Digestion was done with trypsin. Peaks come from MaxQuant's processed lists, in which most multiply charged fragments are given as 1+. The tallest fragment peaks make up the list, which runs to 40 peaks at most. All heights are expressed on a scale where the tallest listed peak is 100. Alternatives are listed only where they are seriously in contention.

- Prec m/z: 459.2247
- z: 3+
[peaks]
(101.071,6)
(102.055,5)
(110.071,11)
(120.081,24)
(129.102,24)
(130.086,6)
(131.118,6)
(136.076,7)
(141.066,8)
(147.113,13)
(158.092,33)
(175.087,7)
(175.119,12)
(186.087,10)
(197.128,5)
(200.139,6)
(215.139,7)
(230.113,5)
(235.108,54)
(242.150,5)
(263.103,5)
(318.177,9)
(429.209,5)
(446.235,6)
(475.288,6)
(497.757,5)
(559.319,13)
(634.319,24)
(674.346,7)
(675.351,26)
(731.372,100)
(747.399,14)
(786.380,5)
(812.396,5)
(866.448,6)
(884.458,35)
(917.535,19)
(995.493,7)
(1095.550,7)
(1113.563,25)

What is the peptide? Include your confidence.
#1 DFTQHSTLQGNK, probability 99%

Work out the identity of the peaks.
101.07,immonium Q
110.07,immonium H
120.08,immonium F
129.10,y1-H2O+
130.09,y1-NH3+
147.11,y1+
158.09,int. QG-CO
186.09,int. QG
197.13,int. TL-H2O
215.14,int. TL
230.11,int. TQ
235.11,a2+
242.15,int. LQ
263.10,b2+
318.18,y3+
429.21,y4-NH3+
446.24,y4+
497.76,y9-H2O++
559.32,y5+
747.40,y7+
866.45,y8-H2O+
884.46,y8+
995.49,y9-NH3+
1095.55,y10-H2O+
1113.56,y10+

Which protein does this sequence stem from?
Telomerase Cajal body protein 1 (LOC104219074, A0A1U7W037, Nicotiana sylvestris), residues 216 to 227; it is shared, with other genes numbering 3.

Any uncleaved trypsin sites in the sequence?
It has none.